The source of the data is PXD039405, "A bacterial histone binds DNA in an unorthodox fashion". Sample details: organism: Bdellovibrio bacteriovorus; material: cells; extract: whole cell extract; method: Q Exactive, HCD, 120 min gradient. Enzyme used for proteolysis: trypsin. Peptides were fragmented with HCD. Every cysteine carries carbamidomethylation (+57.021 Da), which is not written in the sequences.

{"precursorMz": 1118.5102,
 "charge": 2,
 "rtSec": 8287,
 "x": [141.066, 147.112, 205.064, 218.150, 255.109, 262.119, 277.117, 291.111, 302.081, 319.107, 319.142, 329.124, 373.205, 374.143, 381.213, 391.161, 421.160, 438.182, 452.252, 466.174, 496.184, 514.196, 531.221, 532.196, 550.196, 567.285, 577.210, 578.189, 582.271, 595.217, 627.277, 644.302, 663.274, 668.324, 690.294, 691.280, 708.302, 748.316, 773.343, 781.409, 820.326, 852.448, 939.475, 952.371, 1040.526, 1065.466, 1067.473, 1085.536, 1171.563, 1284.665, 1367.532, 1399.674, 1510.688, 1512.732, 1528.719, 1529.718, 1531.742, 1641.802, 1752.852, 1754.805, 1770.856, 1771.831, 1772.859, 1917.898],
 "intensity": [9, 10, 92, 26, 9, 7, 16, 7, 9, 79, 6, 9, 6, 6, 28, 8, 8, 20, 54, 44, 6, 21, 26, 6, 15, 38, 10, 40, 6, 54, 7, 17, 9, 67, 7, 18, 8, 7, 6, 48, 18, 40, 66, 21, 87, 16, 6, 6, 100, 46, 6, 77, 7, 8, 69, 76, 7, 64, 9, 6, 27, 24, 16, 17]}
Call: M[+15.9949]GNFELEDLMTSALTDAYAK
Estimated confidence: very strong, 99%
PTMs: oxidation on M1 | Error: -0.8 ppm | Intensity explained: 89% | Bonds covered: 18 of 19 | Order not fixed by the main ion series: M1-G2
Ion assignments:
147.112  y1
218.150  y2
381.213  y3
452.252  y4
567.285  y5
668.324  y6
781.409  y7
852.448  y8
939.475  y9
1040.526  y10
1171.563  y11
1284.665  y12
1399.674  y13
1528.719  y14
1641.802  y15
1770.856  y16
1917.898  y17
205.064  b2
319.107  b3
466.174  b4
595.217  b5
708.302  b6
952.371  b8
1065.466  b9
1752.852  y16-H2O
141.066  b2-CH4SO
255.109  b3-CH4SO
302.081  b3-NH3
531.221  b5-CH4SO
577.210  b5-H2O
578.189  b5-NH3
644.302  b6-CH4SO
690.294  b6-H2O
691.280  b6-NH3
773.343  b7-CH4SO
820.326  b7-NH3
1367.532  b12-NH3
291.111  a3
438.182  a4
262.119  int(NF)
277.117  int(FE)
319.142  int(GNF)
391.161  int(NFE)
1529.718  y14 isotope